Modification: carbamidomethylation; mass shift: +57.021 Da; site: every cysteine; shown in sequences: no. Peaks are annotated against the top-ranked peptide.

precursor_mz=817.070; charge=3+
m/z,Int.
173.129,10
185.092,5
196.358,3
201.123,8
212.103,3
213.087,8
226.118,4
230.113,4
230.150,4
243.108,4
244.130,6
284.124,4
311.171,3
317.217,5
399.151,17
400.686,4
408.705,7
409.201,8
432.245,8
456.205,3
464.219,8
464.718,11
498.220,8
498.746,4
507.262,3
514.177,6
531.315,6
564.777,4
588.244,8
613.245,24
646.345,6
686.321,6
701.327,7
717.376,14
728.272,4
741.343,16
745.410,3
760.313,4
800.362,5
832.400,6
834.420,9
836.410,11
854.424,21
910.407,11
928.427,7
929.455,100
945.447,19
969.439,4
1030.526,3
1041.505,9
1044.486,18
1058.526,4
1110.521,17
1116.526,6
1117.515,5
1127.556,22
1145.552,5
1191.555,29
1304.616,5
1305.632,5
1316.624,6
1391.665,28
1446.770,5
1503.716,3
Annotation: 317.217: y3, 432.245: y4, 531.315: y5, 646.345: y6, 717.376: y7, 832.400: y8, 929.455: y9, 1044.486: y10, 1191.555: y11, 1304.616: y12, 1391.665: y13, 230.113: b2, 409.201: b7 2+, 945.447: b8, 1058.526: b9, 1145.552: b10, 212.103: b2-H2O, 213.087: b2-NH3, 686.321: b6-NH3, 800.362: b7-NH3, 400.686: b7-NH3 2+, 928.427: b8-NH3, 464.219: b8-H2O 2+, 464.718: b8-NH3 2+, 1041.505: b9-NH3, 1127.556: b10-H2O, 564.777: b10-NH3 2+, 1503.716: b13-NH3, 173.129: int. IS-CO, 201.123: int. IS, 230.150: int. TK, 243.108: int. NQ, 244.130: int. DK, 284.124: int. PDA, 399.151: int. DPDA, 498.220: int. PDADV, 588.244: int. PTM(ox)NQ, 613.245: int. PDADVD, 701.327: int. PTM(ox)NQI
Candidate: QTKPTM(ox)NQISIFDPDADVDKLG, near certain
PTMs: oxidation on M6
Monoisotopic mass: 2448.1843 Da
Share of listed intensity explained: 73%
Bonds covered: 14 of 21
Species: Sordaria macrospora
Observed mass: 2448.188 Da
Stretches of unproven order: Q1-T2, K3-N7, K20-G22

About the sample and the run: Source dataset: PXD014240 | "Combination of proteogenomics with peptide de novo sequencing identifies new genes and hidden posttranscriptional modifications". Organism: Sordaria macrospora. Protease used: trypsin.